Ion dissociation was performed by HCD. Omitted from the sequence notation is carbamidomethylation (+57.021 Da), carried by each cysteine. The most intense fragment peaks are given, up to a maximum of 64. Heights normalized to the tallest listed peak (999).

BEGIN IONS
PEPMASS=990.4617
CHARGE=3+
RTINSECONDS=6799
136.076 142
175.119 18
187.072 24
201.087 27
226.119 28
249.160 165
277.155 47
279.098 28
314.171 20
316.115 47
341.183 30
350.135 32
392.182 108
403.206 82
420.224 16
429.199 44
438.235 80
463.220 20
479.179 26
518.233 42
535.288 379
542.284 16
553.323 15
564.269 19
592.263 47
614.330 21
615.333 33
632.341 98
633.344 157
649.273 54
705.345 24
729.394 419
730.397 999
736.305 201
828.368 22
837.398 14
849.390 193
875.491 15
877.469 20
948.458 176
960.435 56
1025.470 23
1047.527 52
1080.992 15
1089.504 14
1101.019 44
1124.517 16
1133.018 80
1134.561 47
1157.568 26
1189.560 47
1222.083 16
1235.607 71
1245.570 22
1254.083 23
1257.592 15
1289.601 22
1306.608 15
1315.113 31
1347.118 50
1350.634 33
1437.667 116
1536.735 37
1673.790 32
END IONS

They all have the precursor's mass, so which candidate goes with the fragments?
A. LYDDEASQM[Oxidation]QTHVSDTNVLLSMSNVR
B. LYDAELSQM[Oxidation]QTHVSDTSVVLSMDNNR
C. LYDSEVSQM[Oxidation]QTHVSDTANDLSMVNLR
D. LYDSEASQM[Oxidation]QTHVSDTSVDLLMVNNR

B
The number of matched b and y ions is 5 for A, 27 for B, 5 for C and 6 for D.

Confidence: firm
Identified fragments: {"136.076": "imm Y", "175.119": "y1", "187.072": "internal DA", "201.087": "internal AE", "249.160": "a2", "277.155": "b2", "279.098": "internal YD", "314.171": "internal AEL", "316.115": "internal DAE", "350.135": "internal YDA", "392.182": "b3", "403.206": "y3", "429.199": "internal DAEL", "463.220": "b4", "479.179": "internal YDAE", "518.233": "y4", "564.269": "a5", "592.263": "b5", "649.273": "y5", "705.345": "b6", "736.305": "y6", "837.398": "y15++", "849.390": "y7", "948.458": "y8", "1025.470": "y18++", "1047.527": "y9", "1080.992": "y19-NH3++", "1089.504": "y19++", "1101.019": "y20-CH4SO++", "1133.018": "y20++", "1134.561": "y10", "1157.568": "y21-CH4SO++", "1189.560": "y21++", "1222.083": "y22-CH4SO++", "1235.607": "y11", "1245.570": "y22-NH3++", "1254.083": "y22++", "1289.601": "y23++", "1315.113": "y24-CH4SO++", "1347.118": "y24++", "1350.634": "y12", "1437.667": "y13", "1536.735": "y14", "1673.790": "y15"}